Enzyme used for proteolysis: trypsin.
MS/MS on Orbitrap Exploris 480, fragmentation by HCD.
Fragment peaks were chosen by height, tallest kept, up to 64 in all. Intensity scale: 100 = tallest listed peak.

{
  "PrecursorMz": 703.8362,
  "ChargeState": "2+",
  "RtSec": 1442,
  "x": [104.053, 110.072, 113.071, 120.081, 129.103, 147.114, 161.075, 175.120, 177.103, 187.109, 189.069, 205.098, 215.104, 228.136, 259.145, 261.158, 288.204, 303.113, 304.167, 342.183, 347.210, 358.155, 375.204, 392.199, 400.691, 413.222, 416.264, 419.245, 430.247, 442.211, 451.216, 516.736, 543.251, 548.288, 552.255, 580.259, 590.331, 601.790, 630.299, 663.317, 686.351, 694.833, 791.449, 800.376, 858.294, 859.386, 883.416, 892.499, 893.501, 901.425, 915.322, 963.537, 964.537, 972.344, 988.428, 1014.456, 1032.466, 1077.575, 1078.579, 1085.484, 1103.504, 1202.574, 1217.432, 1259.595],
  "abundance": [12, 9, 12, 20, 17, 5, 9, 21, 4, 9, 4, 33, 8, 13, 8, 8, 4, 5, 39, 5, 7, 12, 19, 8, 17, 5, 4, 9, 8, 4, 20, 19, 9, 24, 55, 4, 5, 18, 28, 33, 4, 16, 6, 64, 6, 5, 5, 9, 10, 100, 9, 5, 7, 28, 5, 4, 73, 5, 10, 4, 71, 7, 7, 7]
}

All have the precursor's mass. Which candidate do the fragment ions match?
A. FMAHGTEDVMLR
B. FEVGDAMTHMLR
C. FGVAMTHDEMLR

C, that is, FGVAMTHDEMLR. Per candidate, the matched b and y ions number 6 for A, 6 for B and 22 for C.

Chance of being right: 99%
Annotated peaks: 175.120 [y1], 288.204 [y2], 419.245 [y3], 548.288 [y4], 663.317 [y5], 800.376 [y6], 400.691 [y6^2], 901.425 [y7], 451.216 [y7^2], 1032.466 [y8], 516.736 [y8^2], 1103.504 [y9], 552.255 [y9^2], 1202.574 [y10], 601.790 [y10^2], 1259.595 [y11], 630.299 [y11^2], 205.098 [b2], 304.167 [b3], 375.204 [b4], 859.386 [b8], 988.428 [b9], 883.416 [y7-H2O], 442.211 [y7-H2O^2], 1014.456 [y8-H2O], 1085.484 [y9-H2O], 543.251 [y9-H2O^2], 177.103 [a2], 347.210 [a4], 694.833 [prec-H2O^2], 228.136 [int GVA], 104.053 [Imm-M], 110.072 [Imm-H], 120.081 [Imm-F]